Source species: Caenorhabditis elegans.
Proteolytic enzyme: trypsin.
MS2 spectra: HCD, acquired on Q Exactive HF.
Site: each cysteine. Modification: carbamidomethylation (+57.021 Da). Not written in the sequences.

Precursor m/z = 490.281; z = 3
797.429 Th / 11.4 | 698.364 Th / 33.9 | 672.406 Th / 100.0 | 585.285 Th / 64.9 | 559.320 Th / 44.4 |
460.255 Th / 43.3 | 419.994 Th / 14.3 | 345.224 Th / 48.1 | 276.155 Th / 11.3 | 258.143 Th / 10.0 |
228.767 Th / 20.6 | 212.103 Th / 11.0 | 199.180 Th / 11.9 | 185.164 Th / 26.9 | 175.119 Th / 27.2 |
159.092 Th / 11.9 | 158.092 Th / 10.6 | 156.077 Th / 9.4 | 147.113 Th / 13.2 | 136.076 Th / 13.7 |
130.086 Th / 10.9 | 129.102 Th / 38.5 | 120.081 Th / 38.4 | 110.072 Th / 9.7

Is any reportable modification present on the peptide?
None.

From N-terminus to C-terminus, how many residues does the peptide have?
It has 13 residues.

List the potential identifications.
* KNMPNIVLVDAVR (99%)

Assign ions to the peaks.
158.092 -> y_1-NH3; 175.119 -> y_1; 212.103 -> internal PN; 345.224 -> y_3; 460.255 -> y_4; 559.320 -> y_5; 585.285 -> b_5; 672.406 -> y_6; 698.364 -> b_6; 797.429 -> b_7

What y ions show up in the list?
y1, y3, y4, y5 and y6.

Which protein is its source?
Probable 3-ketoacyl-CoA thiolase (hadb-1, P34255), residues 21 to 33.

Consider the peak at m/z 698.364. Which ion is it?
The m/z 698.364 peak is b_6, meaning the first 6 residues (KNMPNI), charge 1+.